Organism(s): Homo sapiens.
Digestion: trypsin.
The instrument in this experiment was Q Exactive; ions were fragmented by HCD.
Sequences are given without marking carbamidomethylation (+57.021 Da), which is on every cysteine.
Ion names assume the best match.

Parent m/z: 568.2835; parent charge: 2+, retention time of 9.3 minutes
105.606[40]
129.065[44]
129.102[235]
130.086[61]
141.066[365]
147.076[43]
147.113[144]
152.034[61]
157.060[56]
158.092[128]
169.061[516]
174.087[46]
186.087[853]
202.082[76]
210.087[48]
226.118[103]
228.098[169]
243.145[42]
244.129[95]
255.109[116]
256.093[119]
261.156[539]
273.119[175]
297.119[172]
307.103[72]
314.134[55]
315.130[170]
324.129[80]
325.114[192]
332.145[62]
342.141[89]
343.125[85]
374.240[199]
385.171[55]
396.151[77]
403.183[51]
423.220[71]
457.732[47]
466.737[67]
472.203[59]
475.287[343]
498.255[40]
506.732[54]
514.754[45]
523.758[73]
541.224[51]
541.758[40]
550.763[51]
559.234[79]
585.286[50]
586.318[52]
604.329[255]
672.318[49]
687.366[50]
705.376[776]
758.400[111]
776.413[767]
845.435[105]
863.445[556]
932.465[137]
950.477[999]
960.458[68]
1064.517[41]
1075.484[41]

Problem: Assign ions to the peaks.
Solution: 147.11 = y1, 261.16 = y2, 374.24 = y3, 475.29 = y4, 604.33 = y5, 705.38 = y6, 776.41 = y7, 863.45 = y8, 950.48 = y9, 1064.52 = y10, 186.09 = b2, 273.12 = b3, 129.10 = y1-H2O, 130.09 = y1-NH3, 243.15 = y2-H2O, 244.13 = y2-NH3, 586.32 = y5-H2O, 687.37 = y6-H2O, 758.40 = y7-H2O, 845.44 = y8-H2O, 423.22 = y8-H2O^2, 932.47 = y9-H2O, 466.74 = y9-H2O^2, 523.76 = y10-H2O^2, 169.06 = b2-NH3, 255.11 = b3-H2O, 256.09 = b3-NH3, 342.14 = b4-H2O, 343.13 = b4-NH3, 158.09 = a2, 174.09 = internal NS-CO, 202.08 = internal NS, 314.13 = internal TET-H2O, 332.15 = internal TET, 403.18 = internal ATET

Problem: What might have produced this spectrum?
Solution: ANSSATETINK
Estimated confidence: almost certain, 99%